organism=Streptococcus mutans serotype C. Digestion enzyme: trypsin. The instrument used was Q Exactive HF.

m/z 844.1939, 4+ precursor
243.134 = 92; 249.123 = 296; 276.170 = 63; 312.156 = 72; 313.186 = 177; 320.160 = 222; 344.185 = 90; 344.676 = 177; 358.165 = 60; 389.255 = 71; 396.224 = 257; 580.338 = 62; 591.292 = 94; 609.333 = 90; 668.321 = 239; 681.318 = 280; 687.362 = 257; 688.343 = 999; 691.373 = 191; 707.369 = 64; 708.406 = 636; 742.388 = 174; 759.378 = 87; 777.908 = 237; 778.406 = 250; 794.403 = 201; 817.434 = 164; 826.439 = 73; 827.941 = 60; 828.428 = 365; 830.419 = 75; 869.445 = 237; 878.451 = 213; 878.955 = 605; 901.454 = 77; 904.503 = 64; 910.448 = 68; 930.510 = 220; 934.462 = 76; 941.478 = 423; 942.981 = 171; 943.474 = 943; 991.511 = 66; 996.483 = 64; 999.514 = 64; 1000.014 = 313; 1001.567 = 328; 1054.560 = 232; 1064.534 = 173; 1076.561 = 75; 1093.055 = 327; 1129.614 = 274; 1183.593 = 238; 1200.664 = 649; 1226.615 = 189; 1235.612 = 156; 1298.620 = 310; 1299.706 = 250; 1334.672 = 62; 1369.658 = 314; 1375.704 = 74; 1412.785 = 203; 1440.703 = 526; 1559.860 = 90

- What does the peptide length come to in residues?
  It contains 33 residues.

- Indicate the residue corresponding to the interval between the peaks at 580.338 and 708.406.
  Delta = 128.068; match: glutamine (Q) (residue mass 128.059).

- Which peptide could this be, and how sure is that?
  VVNPLGQPVDGLGEIETTATRPVEAAAPGVMQ[Deamidated]R
Est. probability: 0.90

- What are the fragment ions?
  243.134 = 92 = internal EI; 249.123 = 296 = ?; 276.170 = 63 = ?; 312.156 = 72 = internal PVD; 313.186 = 177 = b3; 320.160 = 222 = ?; 344.185 = 90 = ?; 344.676 = 177 = y6(2+); 358.165 = 60 = ?; 389.255 = 71 = ?; 396.224 = 257 = internal PLGQ; 580.338 = 62 = b6; 591.292 = 94 = y5; 609.333 = 90 = ?; 668.321 = 239 = ?; 681.318 = 280 = ?; 687.362 = 257 = ?; 688.343 = 999 = y6; 691.373 = 191 = b7-17; 707.369 = 64 = ?; 708.406 = 636 = b7; 742.388 = 174 = y14(2+); 759.378 = 87 = y7; 777.908 = 237 = y15(2+); 778.406 = 250 = y15(2+)+i; 794.403 = 201 = ?; 817.434 = 164 = ?; 826.439 = 73 = ?; 827.941 = 60 = ?; 828.428 = 365 = y16(2+); 830.419 = 75 = y8; 869.445 = 237 = ?; 878.451 = 213 = ?; 878.955 = 605 = y17(2+); 901.454 = 77 = y9; 904.503 = 64 = ?; 910.448 = 68 = ?; 930.510 = 220 = ?; 934.462 = 76 = y18-18(2+); 941.478 = 423 = ?; 942.981 = 171 = ?; 943.474 = 943 = y18(2+); 991.511 = 66 = y19-17(2+); 996.483 = 64 = ?; 999.514 = 64 = ?; 1000.014 = 313 = y19(2+); 1001.567 = 328 = ?; 1054.560 = 232 = ?; 1064.534 = 173 = y20(2+); 1076.561 = 75 = b11; 1093.055 = 327 = y21(2+); 1129.614 = 274 = ?; 1183.593 = 238 = ?; 1200.664 = 649 = ?; 1226.615 = 189 = y12; 1235.612 = 156 = y24(2+); 1298.620 = 310 = ?; 1299.706 = 250 = ?; 1334.672 = 62 = ?; 1369.658 = 314 = ?; 1375.704 = 74 = b14; 1412.785 = 203 = ?; 1440.703 = 526 = ?; 1559.860 = 90 = ?

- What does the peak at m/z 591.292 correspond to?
  m/z 591.292 is labelled y5, which refers to the last 5 residues (GVMQR), charge 1+.

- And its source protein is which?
  ATP synthase subunit alpha (atpA, P95787), residues 107 to 139.

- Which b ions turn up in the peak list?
  b3, b6, b7, b11 and b14.